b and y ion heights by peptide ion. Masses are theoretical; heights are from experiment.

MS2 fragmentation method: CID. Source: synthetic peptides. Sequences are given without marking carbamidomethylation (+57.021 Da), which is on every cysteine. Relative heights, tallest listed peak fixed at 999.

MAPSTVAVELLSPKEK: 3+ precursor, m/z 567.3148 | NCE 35
203.085=42 b2+; 251.155=1 y4++; 276.155=1 y2+; 294.671=1 y5++;
300.138=1 b3+; 351.213=1 y6++; 387.170=2 b4+; 404.250=1 y3+;
407.755=1 y7++; 472.277=2 y8++; 488.217=9 b5+; 521.811=9 y9++;
557.329=15 y10++; 587.286=1 b6+; 588.335=6 y5+; 606.864=5 y11++;
657.387=6 y12++; 658.323=3 b7+; 700.903=21 y13++; 701.419=21 y6+;
712.895=1 b14++; 749.430=999 y14++; 757.391=3 b8+; 777.416=3 b15++;
784.948=126 y15++; 814.503=1 y7+; 886.434=1 b9+; 943.546=1 y8+;
999.518=1 b10+; 1112.602=1 b11+; 1113.651=1 y10+; 1199.634=1 b12+;
1212.720=1 y11+

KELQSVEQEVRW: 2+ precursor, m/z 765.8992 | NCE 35
258.145=85 b2+; 343.198=16 b6++; 361.198=180 y2+; 371.229=114 b3+;
423.709=8 y6++; 460.267=588 y3+; 473.243=3 y7++; 499.287=59 b4+;
516.759=20 y8++; 536.269=37 b9++; 580.788=32 y9++; 586.320=58 b5+;
589.309=221 y4+; 637.330=75 y10++; 663.854=986 b11++; 685.388=207 b6+;
701.852=53 y11++; 717.368=421 y5+; 814.430=135 b7+; 846.410=788 y6+;
942.489=87 b8+; 945.479=341 y7+; 1032.511=999 y8+; 1071.532=317 b9+;
1160.569=365 y9+; 1170.600=144 b10+; 1273.654=536 y10+; 1326.701=15 b11+;
1402.696=297 y11+

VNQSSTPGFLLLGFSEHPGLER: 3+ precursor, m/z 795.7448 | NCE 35
286.164=3 y5++; 304.162=2 y2+; 342.177=49 b3+; 354.693=10 y6++;
417.246=3 y3+; 419.214=5 y7++; 429.209=49 b4+; 474.267=12 y4+;
516.241=34 b5+; 536.265=13 y9++; 571.320=51 y5+; 617.289=21 b6+;
621.317=30 y11++; 708.379=59 y6+; 714.342=49 b7+; 734.401=71 y13++;
771.363=30 b8+; 807.936=9 y14++; 837.421=45 y7+; 884.973=819 y16++;
918.432=23 b9+; 924.453=14 y8+; 935.497=383 y17++; 956.484=16 b18++;
979.013=641 y18++; 984.994=5 b19++; 1022.529=999 y19++; 1031.516=8 b10+;
1041.536=8 b20++; 1071.522=17 y9+; 1128.543=31 y10+; 1143.579=20 y21++;
1144.600=20 b11+; 1241.627=12 y11+; 1257.684=3 b12+; 1314.705=1 b13+;
1354.711=1 y12+; 1461.774=1 b14+; 1467.795=1 y13+; 1548.806=1 b15+;
1869.986=1 y17+

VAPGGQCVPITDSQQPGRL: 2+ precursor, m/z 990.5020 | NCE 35
288.203=1 y2+; 325.187=1 b4+; 345.224=2 y3+; 382.208=2 b5+;
442.277=146 y4+; 501.254=3 y9++; 510.267=10 b6+; 570.336=25 y5+;
606.323=2 y11++; 670.298=26 b7+; 698.394=15 y6+; 769.366=164 b8+;
785.426=120 y7+; 799.901=4 y14++; 828.412=7 y15++; 856.923=2 y16++;
866.419=5 b9+; 900.453=39 y8+; 905.449=999 y17++; 924.955=58 b18++;
940.968=49 y18++; 979.503=18 b10+; 1001.501=71 y9+; 1080.551=19 b11+;
1114.585=9 y10+; 1195.578=31 b12+; 1211.638=538 y11+; 1282.610=5 b13+;
1310.706=46 y12+; 1410.668=10 b14+; 1470.737=32 y13+; 1538.727=75 b15+;
1598.796=3 y14+; 1635.780=1 b16+; 1655.817=4 y15+; 1692.801=1 b17+;
1712.839=7 y16+; 1809.891=3 y17+

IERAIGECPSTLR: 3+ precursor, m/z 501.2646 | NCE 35
175.119=7 y1+; 195.129=1 y3++; 200.121=3 b3++; 235.640=2 b4++;
243.134=23 b2+; 287.171=393 y5++; 288.203=27 y2+; 292.182=16 b5++;
320.692=6 b6++; 367.187=258 y6++; 385.214=70 b7++; 389.251=34 y3+;
399.235=11 b3+; 431.708=10 y7++; 460.219=52 y8++; 465.229=911 b8++;
470.272=17 b4+; 476.283=75 y4+; 513.755=4 b9++; 516.761=5 y9++;
552.279=7 y10++; 557.271=26 b10++; 573.336=999 y5+; 583.356=109 b5+;
607.795=4 b11++; 630.330=80 y11++; 640.378=33 b6+; 694.851=30 y12++;
733.366=83 y6+; 769.420=127 b7+; 862.409=3 y7+; 919.430=11 y8+;
929.451=161 b8+